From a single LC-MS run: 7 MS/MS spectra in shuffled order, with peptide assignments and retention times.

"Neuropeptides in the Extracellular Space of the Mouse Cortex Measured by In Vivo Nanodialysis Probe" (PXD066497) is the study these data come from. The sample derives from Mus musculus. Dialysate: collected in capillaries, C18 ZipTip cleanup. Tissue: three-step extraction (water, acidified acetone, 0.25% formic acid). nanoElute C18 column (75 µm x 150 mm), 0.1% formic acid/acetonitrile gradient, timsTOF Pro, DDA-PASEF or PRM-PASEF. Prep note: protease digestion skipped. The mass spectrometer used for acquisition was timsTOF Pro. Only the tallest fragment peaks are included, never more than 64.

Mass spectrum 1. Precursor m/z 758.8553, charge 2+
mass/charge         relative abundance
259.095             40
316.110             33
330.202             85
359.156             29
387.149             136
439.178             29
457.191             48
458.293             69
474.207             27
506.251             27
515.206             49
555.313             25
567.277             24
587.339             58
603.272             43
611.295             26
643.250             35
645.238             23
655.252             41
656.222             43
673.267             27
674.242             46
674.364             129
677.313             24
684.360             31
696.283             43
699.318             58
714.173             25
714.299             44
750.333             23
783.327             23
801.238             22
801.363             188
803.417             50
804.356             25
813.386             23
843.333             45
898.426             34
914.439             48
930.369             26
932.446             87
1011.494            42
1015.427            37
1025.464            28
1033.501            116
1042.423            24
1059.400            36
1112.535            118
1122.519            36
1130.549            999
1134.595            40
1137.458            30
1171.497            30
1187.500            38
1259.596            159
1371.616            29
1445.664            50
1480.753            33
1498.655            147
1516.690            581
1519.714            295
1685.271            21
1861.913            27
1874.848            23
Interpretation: AGEEPTEESEKPLT (high)
Labelled peaks:
316.110,internal GEE
330.202,y3
359.156,a4
387.149,b4
457.191,internal EEPT
458.293,y4
587.339,y5
673.267,internal PTEESE
674.364,y6
696.283,b7-H2O
699.318,b13^2+
714.299,b7
750.333,p-NH3^2+
803.417,y7
843.333,b8
914.439,y8-H2O
930.369,b9
932.446,y8
1033.501,y9
1059.400,b10
1112.535,y10-H2O
1130.549,y10
1187.500,b11
1259.596,y11
1371.616,y12-NH3
1445.664,y13
1516.690,p
RT: 8.9 min

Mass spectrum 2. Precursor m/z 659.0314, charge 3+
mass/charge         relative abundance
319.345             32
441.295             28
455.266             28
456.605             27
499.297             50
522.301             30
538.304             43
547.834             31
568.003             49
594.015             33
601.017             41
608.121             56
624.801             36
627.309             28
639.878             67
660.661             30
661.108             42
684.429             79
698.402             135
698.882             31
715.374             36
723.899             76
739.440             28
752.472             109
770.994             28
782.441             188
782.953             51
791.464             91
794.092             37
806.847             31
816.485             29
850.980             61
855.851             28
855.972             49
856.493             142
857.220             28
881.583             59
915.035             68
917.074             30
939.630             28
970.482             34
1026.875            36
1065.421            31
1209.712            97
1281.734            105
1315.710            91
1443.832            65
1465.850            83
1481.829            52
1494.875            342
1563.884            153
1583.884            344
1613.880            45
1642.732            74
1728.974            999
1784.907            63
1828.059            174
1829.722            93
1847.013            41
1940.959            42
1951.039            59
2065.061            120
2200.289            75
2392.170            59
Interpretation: [Acetyl]-AGRKLALKTIDWVSFVE (fairly high)
Labelled peaks:
455.266,b4
698.402,b12^2+
739.440,b13-NH3^2+
752.472,b7
782.441,b14-H2O^2+
782.953,b14-NH3^2+
791.464,b14^2+
855.972,b15-H2O^2+
856.493,b15-NH3^2+
1209.712,b11
1494.875,b13
1563.884,b14-H2O
1728.974,b15
1828.059,b16
RT: 22.4 min

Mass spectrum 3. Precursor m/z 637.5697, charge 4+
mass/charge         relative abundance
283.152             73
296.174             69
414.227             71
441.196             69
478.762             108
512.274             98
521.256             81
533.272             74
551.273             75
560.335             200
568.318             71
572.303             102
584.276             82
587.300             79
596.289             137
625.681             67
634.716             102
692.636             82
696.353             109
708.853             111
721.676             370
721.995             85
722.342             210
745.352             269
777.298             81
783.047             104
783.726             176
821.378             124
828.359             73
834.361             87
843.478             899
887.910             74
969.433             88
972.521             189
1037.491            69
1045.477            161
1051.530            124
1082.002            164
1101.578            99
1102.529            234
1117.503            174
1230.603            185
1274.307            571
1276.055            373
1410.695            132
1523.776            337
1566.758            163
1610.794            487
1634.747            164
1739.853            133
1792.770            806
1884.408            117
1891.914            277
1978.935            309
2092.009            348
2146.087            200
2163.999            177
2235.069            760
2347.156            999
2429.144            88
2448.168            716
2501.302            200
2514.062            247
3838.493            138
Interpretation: VTLAANGKSADCSVEEEPWKREK (high)
Labelled peaks:
708.853,y11^2+
721.676,y19^3+
745.352,y20^3+
783.047,y21^3+
843.478,y6
887.910,y15-H2O^2+
972.521,y7
1037.491,y18-H2O^2+
1082.002,y19^2+
1101.578,y8
1230.603,y9
1634.747,y13
2092.009,y18
2347.156,y21
2448.168,y22
RT: 11.1 min

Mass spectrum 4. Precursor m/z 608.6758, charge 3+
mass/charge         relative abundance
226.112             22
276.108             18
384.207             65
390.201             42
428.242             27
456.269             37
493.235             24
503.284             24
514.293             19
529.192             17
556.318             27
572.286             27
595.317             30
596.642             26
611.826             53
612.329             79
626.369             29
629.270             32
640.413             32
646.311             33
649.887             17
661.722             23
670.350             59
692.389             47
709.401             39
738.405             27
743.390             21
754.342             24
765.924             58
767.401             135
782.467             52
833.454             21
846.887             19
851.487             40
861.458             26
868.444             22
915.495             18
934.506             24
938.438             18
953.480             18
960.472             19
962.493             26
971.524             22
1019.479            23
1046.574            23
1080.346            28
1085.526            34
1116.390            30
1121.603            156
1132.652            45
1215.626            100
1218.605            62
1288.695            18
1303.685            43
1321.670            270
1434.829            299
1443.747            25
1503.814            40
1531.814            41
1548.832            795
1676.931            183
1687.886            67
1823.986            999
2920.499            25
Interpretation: FKNIVTPRTPPPSQGKG (high)
Labelled peaks:
384.207,y8^2+
595.317,internal PPSQGK
611.826,y12^2+
612.329,y12^2+ M+1
626.369,b11^2+
670.350,y7
709.401,b13-H2O^2+
765.924,y15-H2O^2+
767.401,y8
782.467,b7-H2O
868.444,y9
1121.603,y11
1434.829,y14
1531.814,y15-NH3
1548.832,y15
1676.931,y16
RT: 9.0 min

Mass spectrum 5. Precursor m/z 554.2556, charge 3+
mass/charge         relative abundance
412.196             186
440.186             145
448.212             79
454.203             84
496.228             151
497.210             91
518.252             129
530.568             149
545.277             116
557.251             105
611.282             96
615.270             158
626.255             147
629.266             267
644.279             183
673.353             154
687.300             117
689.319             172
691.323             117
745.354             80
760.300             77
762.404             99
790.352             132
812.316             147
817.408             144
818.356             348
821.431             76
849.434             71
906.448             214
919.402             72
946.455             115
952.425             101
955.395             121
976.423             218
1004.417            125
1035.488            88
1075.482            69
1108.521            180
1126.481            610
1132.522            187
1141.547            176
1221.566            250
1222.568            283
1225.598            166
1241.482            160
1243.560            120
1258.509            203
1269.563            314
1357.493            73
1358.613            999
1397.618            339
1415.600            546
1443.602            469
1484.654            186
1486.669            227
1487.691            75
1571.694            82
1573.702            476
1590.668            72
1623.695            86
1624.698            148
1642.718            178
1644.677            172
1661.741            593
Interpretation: SSGAHGEEGSARMWKA (high)
Labelled peaks:
440.186,b5
496.228,y14^3+
497.210,b6
518.252,y9^2+
611.282,y11^2+
626.255,b7
629.266,b13^2+
762.404,y6
812.316,b9
849.434,y7
906.448,y8
1035.488,y9
1126.481,b12
1221.566,y11
1222.568,y11 M+1
1358.613,y12
1415.600,a14
1443.602,b14
1486.669,y14
1571.694,b15
1573.702,y15
RT: 8.0 min

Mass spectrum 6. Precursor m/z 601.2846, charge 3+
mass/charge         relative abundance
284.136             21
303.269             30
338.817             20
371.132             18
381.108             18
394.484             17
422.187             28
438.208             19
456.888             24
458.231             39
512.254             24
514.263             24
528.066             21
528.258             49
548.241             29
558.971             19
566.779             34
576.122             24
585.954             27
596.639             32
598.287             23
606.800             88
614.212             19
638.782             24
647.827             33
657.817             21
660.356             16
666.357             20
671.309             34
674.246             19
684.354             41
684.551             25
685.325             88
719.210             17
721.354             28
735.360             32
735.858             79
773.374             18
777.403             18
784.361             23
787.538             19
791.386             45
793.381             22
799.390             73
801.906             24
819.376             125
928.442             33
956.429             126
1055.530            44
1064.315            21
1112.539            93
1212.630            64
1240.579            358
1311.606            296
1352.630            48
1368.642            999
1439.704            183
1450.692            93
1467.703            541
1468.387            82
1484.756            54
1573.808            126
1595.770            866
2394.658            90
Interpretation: MRECISVHVGQAGVQMG (high)
Labelled peaks:
528.258,b9^2+
791.386,a7
819.376,b7
928.442,a8
956.429,b8
1055.530,b9
1112.539,b10
1240.579,b11
1311.606,b12
1368.642,b13
1439.704,a14
1450.692,b14-NH3
1467.703,b14
1595.770,b15
RT: 14.6 min

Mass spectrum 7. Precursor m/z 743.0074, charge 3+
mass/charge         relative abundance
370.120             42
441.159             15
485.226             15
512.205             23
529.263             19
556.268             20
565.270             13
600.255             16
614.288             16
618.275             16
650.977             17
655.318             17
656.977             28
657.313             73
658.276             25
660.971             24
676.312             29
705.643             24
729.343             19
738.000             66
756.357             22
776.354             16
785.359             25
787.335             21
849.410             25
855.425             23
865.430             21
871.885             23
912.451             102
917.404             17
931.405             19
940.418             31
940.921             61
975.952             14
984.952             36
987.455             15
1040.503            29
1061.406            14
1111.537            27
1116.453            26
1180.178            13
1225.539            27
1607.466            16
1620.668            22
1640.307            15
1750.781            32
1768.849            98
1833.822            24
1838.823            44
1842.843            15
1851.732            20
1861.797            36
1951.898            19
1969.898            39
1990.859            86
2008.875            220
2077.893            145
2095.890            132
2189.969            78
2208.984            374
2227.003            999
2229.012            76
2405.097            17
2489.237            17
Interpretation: EEEAAKEEAEAQGVRDHESL (high)
Labelled peaks:
370.120,b3-H2O
441.159,b4-H2O
485.226,y4
512.205,b5-H2O
556.268,y10^2+
600.255,y5
656.977,y18^3+
658.276,b12^2+
756.357,y6
776.354,y14-H2O^2+
785.359,y14^2+
787.335,b7
849.410,y15^2+
855.425,y7
871.885,b16^2+
912.451,y8
931.405,b17-H2O^2+
940.418,b17^2+
940.921,b17^2+ M+1
975.952,y18-H2O^2+
984.952,y18^2+
1040.503,y9
1111.537,y10
1116.453,b10
1768.849,y16
1861.797,b17-H2O
1951.898,y18-NH3
1990.859,b18-H2O
2008.875,b18
2077.893,b19-H2O
2095.890,b19
RT: 10.1 min